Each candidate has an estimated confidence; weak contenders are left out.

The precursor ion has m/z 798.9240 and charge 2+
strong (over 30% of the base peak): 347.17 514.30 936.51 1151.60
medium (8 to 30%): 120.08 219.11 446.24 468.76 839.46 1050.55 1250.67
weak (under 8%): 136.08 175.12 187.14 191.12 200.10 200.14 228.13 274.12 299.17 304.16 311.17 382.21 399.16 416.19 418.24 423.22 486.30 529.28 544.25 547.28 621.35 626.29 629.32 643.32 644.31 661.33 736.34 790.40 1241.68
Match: FAQVTNPPIDPLRE (99%)
Monoisotopic mass: 1595.8308 Da; Precursor mass error: +1.7 ppm; Explained intensity: 88%; Backbone bonds with an ion: 9 of 13; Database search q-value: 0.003; Measured neutral mass: 1595.833 Da; Cleavage: one end was not made by the enzyme; Stretches of unproven order: F1-A2, P8-I9, P11-L12, R13-E14
Peak assignments:
120.08 → imm(F)
191.12 → a2+
200.10 → int(AQ)
200.14 → int(QV-CO)
219.11 → b2+
228.13 → int(QV)
299.17 → int(AQV)
304.16 → y2+
347.17 → b3+
418.24 → a4+
423.22 → int(PPID)
446.24 → b4+
468.76 → y8++
514.30 → y4+
529.28 → b5-H2O+
547.28 → b5+
629.32 → y5+
643.32 → b6-H2O+
644.31 → b6-NH3+
661.33 → b6+
790.40 → precursor-NH3++
839.46 → y7+
936.51 → y8+
1050.55 → y9+
1151.60 → y10+
1250.67 → y11+

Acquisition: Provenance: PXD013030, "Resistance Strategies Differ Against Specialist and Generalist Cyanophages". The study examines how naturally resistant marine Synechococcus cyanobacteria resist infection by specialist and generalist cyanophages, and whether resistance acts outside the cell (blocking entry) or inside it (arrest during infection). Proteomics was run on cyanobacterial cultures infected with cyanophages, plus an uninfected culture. Conditions of this sample: organism: Synechococcus; treatment: cyanophage infection. Protease for the digest: trypsin. MS instrument: Q Exactive | fragmentation: HCD.